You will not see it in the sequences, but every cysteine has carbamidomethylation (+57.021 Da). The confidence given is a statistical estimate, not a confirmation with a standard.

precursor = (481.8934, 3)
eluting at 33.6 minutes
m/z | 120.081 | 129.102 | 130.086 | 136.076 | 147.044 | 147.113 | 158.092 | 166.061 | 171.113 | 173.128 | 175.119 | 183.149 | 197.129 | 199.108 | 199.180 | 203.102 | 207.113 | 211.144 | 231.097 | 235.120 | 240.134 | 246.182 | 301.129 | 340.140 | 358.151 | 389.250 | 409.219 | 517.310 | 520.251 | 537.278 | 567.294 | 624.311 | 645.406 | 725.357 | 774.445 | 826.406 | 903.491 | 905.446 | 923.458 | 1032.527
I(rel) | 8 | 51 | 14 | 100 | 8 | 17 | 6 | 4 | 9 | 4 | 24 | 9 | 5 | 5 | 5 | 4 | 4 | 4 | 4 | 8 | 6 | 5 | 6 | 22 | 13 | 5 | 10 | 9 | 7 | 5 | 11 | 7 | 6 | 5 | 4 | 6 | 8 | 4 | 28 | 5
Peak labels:
ion	m/z
y1 +R	175.12
y3 +SF	409.22
y4 +Q	537.28
y5 +S	624.31
y6 +T	725.36
y7 +T	826.41
y8 +P	923.46
y1-NH3	158.09
y4-NH3	520.25
y8-H2O	905.45
internal TT	203.10
internal HP	235.12
internal YH	301.13
internal GYH	358.15
F immonium	120.08
Y immonium	136.08
Rank 1: YGYHPTTSQSFR, probability 0.98
Mass error: +0.3 ppm; Share of listed intensity explained: 52%; Backbone bonds with an ion: 7 of 11; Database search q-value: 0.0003; Residues the ladder does not order: Y1-H4, S10-F11
Probably mixed in: TPLTEEEKQTIR (3+), giving b2 199.11, y3 389.25, y4 517.31, y5 645.41, y6 774.45, y7 903.49, y8 1032.53

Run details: Proteolysis was carried out with trypsin. Data were collected on Q Exactive.